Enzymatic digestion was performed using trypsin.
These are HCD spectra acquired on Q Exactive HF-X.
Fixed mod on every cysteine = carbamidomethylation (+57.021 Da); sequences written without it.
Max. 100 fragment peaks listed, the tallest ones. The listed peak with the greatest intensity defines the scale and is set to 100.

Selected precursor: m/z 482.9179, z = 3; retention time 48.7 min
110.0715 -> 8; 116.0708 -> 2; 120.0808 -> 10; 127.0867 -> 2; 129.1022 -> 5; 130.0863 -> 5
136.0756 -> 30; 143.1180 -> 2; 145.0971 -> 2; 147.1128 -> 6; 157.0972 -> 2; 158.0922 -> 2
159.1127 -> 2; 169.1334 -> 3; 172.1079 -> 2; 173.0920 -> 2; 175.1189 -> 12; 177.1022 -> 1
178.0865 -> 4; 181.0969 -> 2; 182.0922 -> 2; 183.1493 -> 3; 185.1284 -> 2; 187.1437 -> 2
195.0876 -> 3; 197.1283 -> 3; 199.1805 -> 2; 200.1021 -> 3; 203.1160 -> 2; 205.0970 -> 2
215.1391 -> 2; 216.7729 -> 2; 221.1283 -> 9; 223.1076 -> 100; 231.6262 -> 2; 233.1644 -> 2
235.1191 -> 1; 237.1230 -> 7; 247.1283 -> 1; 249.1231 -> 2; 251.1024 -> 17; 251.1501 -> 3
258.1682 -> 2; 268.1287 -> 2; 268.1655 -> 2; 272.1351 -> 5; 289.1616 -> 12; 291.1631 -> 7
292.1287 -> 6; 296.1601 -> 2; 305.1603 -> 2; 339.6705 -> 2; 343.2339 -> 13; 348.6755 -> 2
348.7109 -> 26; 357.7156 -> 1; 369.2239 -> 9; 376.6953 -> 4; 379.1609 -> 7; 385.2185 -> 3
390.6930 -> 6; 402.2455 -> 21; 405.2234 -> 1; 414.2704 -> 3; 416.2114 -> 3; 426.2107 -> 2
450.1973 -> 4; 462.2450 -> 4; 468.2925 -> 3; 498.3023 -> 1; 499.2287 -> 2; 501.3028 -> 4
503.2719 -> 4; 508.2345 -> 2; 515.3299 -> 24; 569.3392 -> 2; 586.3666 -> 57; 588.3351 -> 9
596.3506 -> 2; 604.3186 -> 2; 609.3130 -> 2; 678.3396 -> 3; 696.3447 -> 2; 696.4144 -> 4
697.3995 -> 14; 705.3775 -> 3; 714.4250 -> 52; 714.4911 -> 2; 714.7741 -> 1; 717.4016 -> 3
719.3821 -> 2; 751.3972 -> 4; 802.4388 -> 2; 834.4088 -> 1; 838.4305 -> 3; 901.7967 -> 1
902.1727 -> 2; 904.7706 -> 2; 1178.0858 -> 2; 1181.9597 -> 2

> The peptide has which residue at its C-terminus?
Lysine (K).

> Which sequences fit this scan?
PLGHGFSYSSAPVK
Confidence: 99%
Close rivals: none in contention

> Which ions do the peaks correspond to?
- 136.08: Y immonium
- 343.23: y3
- 120.08: F immonium
- 588.34: y6
- 110.07: H immonium
- 147.11: y1
- 129.10: y1-H2O
- 130.09: y1-NH3
- 751.40: y7
- 501.30: y5
- 462.25: b5
- 838.43: y8
- 183.15: a2
- 678.34: b7-H2O
- 414.27: y4
- 696.34: b7
- 348.68: b7²⁺
- 203.12: b4²⁺
- 339.67: b7-H2O²⁺
- 268.17: b3
- 231.63: b5²⁺
- 508.23: b10-H2O²⁺
- 305.16: b6²⁺
- 609.31: b6
- 405.22: b4
Looks chimeric with: SYQALLNR/2 at m/z 482.76, with y1 175.12, b2 251.10, y2 289.16, b3 379.16, y3 402.25, b4 450.20, y4 515.33, y5 586.37, y6 714.43